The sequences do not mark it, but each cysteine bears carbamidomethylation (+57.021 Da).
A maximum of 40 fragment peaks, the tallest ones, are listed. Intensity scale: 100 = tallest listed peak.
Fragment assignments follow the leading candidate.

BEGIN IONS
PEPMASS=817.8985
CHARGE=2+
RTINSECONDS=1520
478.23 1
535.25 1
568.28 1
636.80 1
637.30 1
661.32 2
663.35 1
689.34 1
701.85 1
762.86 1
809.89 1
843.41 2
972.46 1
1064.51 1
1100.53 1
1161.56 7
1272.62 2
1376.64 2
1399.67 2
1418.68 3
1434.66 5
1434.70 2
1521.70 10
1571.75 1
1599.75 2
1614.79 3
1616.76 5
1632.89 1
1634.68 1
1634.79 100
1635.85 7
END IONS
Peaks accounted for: y5 568.28, y7 843.41, y8 972.46, y9 1100.53, y12++ 689.34, y13 1434.66, y14 1521.70, b5 478.23, b6 535.25, b7 663.35, p 1634.79
Candidate peptides: {"ISGGYGKEFQNSGYK": "fairly confident"}
Mods: none
Theoretical neutral mass: 1633.7736 Da
Error: +5.4 ppm
Bond coverage: 8 of 14
Neutral mass: 1633.782 Da

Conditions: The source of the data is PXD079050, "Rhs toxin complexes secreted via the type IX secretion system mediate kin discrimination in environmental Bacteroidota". Species: Chryseobacterium nematophagum. Recorded for this sample: material: culture supernatant (secreted proteins); time: overnight culture; extract: TCA precipitation. Digest: trypsin. Run on timsTOF HT.